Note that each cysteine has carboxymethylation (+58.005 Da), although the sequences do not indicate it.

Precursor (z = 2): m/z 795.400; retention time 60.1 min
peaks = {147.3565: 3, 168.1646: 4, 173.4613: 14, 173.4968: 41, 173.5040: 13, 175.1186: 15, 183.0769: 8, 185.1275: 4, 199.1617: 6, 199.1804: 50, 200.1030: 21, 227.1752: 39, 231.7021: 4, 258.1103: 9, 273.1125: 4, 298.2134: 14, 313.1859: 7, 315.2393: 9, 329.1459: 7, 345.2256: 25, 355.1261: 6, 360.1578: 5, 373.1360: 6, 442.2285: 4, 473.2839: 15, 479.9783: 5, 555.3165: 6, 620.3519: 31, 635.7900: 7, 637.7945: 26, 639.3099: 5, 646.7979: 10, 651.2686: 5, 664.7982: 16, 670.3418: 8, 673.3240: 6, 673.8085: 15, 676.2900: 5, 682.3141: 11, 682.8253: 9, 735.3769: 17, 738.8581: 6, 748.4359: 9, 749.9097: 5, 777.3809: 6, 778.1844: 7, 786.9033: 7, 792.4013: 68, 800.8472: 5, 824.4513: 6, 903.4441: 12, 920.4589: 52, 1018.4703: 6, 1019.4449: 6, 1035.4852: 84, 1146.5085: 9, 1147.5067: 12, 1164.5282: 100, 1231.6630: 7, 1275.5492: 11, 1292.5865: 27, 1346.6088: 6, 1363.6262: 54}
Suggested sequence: LLAQEDQGDFQGLR
Confidence: confident, 99%
Other possibilities: none found
Monoisotopic mass: 1588.7845 Da
Intensity explained: 75%
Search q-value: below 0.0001
Precursor neutral mass: 1588.785 Da
Labelled peaks: y10 1164.5282; y9 1035.4852; y7 792.4013; y12 1363.6262; y8 920.4589; a2 199.1804; b2 227.1752; y5 620.3519; y11 1292.5865; y11-H2O^2 637.7945; y3 345.2256; AQ internal 200.1030; y6 735.3769; y1 175.1186; y12-NH3^2 673.8085; y4 473.2839; b3 298.2134; y10-NH3 1147.5067; y12^2 682.3141; y11^2 646.7979; QE internal 258.1103; y10-H2O 1146.5085; b6 670.3418; AQE internal 329.1459; LAQ internal 313.1859; y13^2 738.8581; QED internal 373.1360; y12-NH3 1346.6088; QED-H2O internal 355.1261; b5 555.3165; LAQE internal 442.2285; LA internal 185.1275

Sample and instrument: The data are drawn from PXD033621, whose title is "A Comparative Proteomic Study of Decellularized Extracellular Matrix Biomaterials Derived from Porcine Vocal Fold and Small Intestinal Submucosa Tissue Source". The sample material stems from Sus scrofa. Recorded for this sample: material: vocal fold; treatment: native (not decellularized). Proteins were cut into peptides with trypsin. Spectrometer: Orbitrap Fusion.